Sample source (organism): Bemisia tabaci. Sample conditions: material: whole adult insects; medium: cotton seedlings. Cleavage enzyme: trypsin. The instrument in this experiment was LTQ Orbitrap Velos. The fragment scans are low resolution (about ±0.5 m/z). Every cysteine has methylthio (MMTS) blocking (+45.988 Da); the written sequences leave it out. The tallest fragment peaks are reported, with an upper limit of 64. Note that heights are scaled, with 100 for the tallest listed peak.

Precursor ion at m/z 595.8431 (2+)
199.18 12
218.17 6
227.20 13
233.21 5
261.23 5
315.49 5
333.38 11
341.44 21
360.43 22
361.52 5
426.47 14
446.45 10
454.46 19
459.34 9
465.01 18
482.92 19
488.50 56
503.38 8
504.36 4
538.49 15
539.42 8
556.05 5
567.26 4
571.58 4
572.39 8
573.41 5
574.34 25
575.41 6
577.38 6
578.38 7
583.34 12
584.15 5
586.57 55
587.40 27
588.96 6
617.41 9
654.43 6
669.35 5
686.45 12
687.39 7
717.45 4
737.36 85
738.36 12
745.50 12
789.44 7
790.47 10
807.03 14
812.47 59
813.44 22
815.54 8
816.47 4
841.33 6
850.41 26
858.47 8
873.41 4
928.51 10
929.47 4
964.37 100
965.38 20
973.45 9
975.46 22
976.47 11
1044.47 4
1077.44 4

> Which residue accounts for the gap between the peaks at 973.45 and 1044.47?
The step is 71.02; alanine (A) has residue mass 71.04 and matches it.

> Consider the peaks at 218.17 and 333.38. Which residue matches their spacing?
The step is 115.21; aspartate (D) has residue mass 115.03 and matches it.

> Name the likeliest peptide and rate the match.
LLNLYQIDAK, 0.99

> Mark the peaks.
[(964.37, "y8"), (737.36, "y6"), (586.57, "precursor-H2O++"), (850.41, "y7"), (574.34, "y5"), (341.44, "b3"), (965.38, "y8 isotope"), (482.92, "y8++"), (454.46, "b4"), (227.20, "b2"), (199.18, "a2"), (738.36, "y6 isotope"), (745.50, "b6"), (333.38, "y3"), (446.45, "y4"), (617.41, "b5"), (973.45, "b8"), (858.47, "b7"), (218.17, "y2"), (575.41, "y5 isotope"), (1044.47, "b9"), (717.45, "a6")]